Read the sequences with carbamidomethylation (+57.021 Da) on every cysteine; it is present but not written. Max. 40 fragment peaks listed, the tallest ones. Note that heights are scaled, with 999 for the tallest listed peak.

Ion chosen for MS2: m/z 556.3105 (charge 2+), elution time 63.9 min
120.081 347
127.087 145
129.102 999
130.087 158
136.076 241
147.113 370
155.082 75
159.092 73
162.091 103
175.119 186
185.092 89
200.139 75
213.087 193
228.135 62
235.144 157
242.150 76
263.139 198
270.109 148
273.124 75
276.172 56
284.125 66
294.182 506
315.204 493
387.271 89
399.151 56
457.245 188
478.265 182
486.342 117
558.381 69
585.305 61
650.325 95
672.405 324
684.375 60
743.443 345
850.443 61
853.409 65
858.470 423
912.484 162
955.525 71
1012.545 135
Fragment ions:
  147.113 y1 +K
  294.182 y2 +F
  457.245 y3 +Y
  585.305 y4 +Q
  684.375 y5 +V
  912.484 y7 +DL
  200.139 b2 +AK
  129.102 y1-H2O
  130.087 y1-NH3
  276.172 y2-H2O
  120.081 Imm-F
  136.076 Imm-Y
Peptide candidates: {"AKDLVQYFK": "99%"}
Modified residues: none; Molecular formula: C53H82N12O14; Theoretical neutral mass: 1110.6073 Da; Error: -0.8 ppm; Share of listed intensity explained: 44%; Bonds covered: 6 of 8; Residues the ladder does not order: A1-K2, D3-L4

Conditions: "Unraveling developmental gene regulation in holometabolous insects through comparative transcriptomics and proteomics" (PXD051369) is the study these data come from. Taxon: Bombyx mori. Sample conditions: material: whole animal; time: egg, freshly laid (white); stage: egg. The peptides come from proteins digested with trypsin. Instrument: Orbitrap Exploris 480; fragmentation: HCD.